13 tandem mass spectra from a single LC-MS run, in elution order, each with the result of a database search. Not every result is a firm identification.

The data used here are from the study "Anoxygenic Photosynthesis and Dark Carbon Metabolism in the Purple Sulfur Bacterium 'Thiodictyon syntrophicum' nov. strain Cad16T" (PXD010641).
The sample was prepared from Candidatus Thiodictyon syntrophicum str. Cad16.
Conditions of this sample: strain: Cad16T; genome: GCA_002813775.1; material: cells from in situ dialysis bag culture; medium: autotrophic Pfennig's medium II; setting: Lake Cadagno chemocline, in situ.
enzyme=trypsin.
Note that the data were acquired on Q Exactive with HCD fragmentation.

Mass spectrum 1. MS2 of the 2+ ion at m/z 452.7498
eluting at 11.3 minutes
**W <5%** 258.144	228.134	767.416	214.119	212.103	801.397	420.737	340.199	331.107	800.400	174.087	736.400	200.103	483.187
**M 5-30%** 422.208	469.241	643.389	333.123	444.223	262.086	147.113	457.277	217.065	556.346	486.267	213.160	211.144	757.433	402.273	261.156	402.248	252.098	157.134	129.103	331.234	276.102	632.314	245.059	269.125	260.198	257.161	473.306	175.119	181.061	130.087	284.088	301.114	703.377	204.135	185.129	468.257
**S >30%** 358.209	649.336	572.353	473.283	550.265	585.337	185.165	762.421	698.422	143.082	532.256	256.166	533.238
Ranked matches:
#1 AALVQM[Oxidation]QK, 95%
Modified residues: oxidation on M6
Molecular formula: C38H69N11O12S
Calculated monoisotopic mass: 903.4848 Da
Explained intensity: 41%
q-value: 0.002
Fragment annotation: 147.113 is y1, 422.208 is y3, 550.265 is y4, 649.336 is y5, 762.421 is y6, 143.082 is b2, 256.166 is b3, 129.103 is y1-H2O, 130.087 is y1-NH3, 257.161 is y2-H2O, 258.144 is y2-NH3, 486.267 is y4-CH4SO, 532.256 is y4-H2O, 533.238 is y4-NH3, 585.337 is y5-CH4SO, 632.314 is y5-NH3, 698.422 is y6-CH4SO
Probably co-isolated: NSM[Oxidation]VVPGGK, charge 2, m/z 452.73; its peaks: 204.135 is y2, 261.156 is y3, 358.209 is y4, 457.277 is y5, 556.346 is y6, 703.377 is y7

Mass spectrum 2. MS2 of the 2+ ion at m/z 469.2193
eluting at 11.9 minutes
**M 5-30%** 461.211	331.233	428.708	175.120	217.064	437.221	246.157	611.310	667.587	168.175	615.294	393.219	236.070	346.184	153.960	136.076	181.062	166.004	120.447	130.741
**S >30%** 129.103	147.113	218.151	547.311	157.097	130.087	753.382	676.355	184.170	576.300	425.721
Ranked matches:
#1 M[Oxidation]NETDLAK, 95%
Modified residues: oxidation on M1
Molecular formula: C37H64N10O16S
Calculated monoisotopic mass: 936.4222 Da
Explained intensity: 38%
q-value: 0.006
Fragment annotation: 147.113 is y1, 218.151 is y2, 331.233 is y3, 547.311 is y5, 676.355 is y6, 129.103 is y1-H2O, 130.087 is y1-NH3, 437.221 is parent-CH4SO++

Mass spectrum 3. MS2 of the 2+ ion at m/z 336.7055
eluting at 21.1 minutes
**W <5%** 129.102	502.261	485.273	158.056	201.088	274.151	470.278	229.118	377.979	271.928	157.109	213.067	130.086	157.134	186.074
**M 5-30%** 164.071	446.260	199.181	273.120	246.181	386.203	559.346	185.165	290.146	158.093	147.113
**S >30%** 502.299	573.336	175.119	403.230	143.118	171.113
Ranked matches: unknown

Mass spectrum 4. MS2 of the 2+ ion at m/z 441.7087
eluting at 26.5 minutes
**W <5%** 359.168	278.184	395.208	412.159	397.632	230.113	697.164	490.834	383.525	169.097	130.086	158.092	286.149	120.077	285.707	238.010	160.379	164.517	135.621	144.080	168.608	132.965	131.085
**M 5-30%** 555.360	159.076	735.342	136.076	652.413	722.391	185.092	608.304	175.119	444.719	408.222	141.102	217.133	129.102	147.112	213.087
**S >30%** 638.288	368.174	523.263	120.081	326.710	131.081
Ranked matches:
#1 FPDGYQR, 80%
Fragment annotation: 175.119 is y1, 523.263 is y4, 638.288 is y5, 735.342 is y6, 368.174 is y6++, 158.092 is y1-NH3, 286.149 is y2-NH3, 359.168 is y6-H2O++, 217.133 is a2, 185.092 is PD-CO internal, 213.087 is PD internal, 120.081 is Imm-F, 136.076 is Imm-Y

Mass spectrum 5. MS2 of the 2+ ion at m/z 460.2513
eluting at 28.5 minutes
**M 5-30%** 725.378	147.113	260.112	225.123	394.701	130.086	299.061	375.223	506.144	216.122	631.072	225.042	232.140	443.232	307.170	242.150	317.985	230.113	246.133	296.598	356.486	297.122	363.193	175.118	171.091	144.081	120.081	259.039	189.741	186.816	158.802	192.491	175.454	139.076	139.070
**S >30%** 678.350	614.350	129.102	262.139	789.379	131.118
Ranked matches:
#1 IQGVM[Oxidation]LDK, 70%
Fragment annotation: 147.113 is y1, 262.139 is y2, 375.223 is y3, 678.350 is y6, 242.150 is b2, 129.102 is y1-H2O, 130.086 is y1-NH3, 614.350 is y6-CH4SO, 789.379 is y7-NH3, 394.701 is y7-H2O++, 225.123 is b2-NH3

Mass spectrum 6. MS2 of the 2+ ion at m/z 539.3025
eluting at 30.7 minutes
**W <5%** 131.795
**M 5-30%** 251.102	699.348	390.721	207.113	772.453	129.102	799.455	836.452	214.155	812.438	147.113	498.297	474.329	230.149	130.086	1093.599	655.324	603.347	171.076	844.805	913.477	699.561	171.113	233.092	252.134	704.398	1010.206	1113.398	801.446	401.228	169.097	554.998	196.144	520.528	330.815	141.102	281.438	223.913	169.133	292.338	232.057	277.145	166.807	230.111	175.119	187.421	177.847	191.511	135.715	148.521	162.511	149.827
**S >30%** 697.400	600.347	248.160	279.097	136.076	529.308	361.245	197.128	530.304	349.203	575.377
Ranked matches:
#1 QLNM[Oxidation]TIITK, 99%
Modified residues: oxidation on M4
Molecular formula: C46H84N12O15S
Calculated monoisotopic mass: 1076.5900 Da
Explained intensity: 27%
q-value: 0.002
Fragment annotation: 147.113 is y1, 248.160 is y2, 361.245 is y3, 474.329 is y4, 575.377 is y5, 836.452 is y7, 129.102 is y1-H2O, 130.086 is y1-NH3, 230.149 is y2-H2O, 704.398 is y6-H2O, 772.453 is y7-CH4SO, 699.348 is b6-H2O, 812.438 is b7-H2O, 913.477 is b8-H2O, 214.155 is a2

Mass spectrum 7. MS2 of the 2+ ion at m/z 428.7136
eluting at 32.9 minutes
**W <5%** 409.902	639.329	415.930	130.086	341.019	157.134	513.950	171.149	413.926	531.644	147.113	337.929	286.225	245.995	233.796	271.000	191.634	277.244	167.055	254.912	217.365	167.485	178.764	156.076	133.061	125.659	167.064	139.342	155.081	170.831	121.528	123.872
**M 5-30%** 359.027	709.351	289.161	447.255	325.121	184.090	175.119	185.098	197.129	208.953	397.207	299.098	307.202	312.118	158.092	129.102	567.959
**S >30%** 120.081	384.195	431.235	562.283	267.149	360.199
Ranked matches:
#1 FFDGSGVK, 80%
Fragment annotation: 147.113 is y1, 447.255 is y5, 562.283 is y6, 709.351 is y7, 129.102 is y1-H2O, 130.086 is y1-NH3, 267.149 is a2, 120.081 is Imm-F

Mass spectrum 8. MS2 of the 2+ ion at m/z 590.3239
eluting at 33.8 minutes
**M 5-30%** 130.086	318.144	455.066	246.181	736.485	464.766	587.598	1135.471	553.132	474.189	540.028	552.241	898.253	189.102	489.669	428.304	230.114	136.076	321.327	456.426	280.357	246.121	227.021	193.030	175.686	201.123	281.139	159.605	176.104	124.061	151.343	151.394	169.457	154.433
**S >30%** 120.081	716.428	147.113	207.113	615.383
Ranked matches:
#1 FSTQTGQALVK, 75%
Fragment annotation: 147.113 is y1, 246.181 is y2, 615.383 is y6, 716.428 is y7, 130.086 is y1-NH3, 464.766 is y9-NH3++, 318.144 is b3-H2O, 207.113 is a2, 230.114 is TQ internal, 120.081 is Imm-F

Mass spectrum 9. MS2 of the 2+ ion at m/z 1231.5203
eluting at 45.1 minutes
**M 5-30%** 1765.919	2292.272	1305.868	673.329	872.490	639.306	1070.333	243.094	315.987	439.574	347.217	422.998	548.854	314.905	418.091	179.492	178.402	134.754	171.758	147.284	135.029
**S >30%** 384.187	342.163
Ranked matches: unassigned

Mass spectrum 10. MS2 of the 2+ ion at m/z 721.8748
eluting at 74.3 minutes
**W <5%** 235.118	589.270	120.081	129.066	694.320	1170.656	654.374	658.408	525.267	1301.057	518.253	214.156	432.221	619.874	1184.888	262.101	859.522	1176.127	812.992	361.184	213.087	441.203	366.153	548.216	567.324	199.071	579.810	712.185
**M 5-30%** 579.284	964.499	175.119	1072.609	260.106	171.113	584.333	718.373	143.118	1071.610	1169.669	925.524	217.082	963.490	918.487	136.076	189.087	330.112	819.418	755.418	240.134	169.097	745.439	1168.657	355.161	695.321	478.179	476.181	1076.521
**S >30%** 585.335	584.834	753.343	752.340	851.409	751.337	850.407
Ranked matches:
#1 GIDPAAVTPLWM[Oxidation]R, 40%
Fragment annotation: 175.119 is y1, 718.373 is y5, 819.418 is y6, 918.487 is y7, 171.113 is b2, 525.267 is b6, 654.374 is y5-CH4SO, 755.418 is y6-CH4SO, 925.524 is y8-CH4SO, 143.118 is a2

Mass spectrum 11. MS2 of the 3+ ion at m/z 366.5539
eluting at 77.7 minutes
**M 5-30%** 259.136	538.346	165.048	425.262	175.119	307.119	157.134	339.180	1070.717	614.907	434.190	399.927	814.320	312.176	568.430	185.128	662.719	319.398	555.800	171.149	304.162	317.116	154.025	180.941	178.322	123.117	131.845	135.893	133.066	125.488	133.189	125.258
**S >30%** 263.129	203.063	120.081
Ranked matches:
#1 ALFDLLIHR, 90%
Modified residues: none
Molecular formula: C52H84N14O12
Calculated monoisotopic mass: 1096.6393 Da
Explained intensity: 26%
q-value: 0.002
Fragment annotation: 175.119 is y1, 312.176 is y2, 425.262 is y3, 538.346 is y4, 185.128 is b2, 157.134 is a2, 120.081 is Imm-F

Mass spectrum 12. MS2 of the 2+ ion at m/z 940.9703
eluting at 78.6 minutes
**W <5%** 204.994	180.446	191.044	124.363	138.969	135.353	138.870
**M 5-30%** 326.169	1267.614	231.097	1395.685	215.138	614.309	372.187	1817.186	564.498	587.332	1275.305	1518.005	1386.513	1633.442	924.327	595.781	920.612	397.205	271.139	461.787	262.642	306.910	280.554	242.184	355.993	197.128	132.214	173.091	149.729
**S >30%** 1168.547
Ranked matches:
#1 ELTAAQVPYEVAEADFK, 60%
Fragment annotation: 1168.547 is y10, 1267.614 is y11, 1395.685 is y12, 614.309 is b6, 326.169 is b3-H2O, 397.205 is b4-H2O, 215.138 is a2, 173.091 is TA internal, 197.128 is VP internal, 271.139 is AAQ internal, 372.187 is TAAQ internal

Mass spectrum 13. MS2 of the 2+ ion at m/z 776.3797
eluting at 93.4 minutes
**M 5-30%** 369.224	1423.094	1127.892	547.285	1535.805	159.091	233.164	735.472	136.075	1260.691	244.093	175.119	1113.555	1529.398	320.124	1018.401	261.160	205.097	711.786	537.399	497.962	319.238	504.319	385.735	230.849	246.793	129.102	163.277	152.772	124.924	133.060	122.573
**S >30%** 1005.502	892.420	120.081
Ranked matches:
#1 GFDQVLDMVETAAR, 90%
Modified residues: none
Molecular formula: C66H106N18O23S
Calculated monoisotopic mass: 1550.7399 Da
Explained intensity: 35%
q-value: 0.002
Fragment annotation: 175.119 is y1, 547.285 is y5, 892.420 is y8, 1005.502 is y9, 205.097 is b2, 320.124 is b3, 120.081 is Imm-F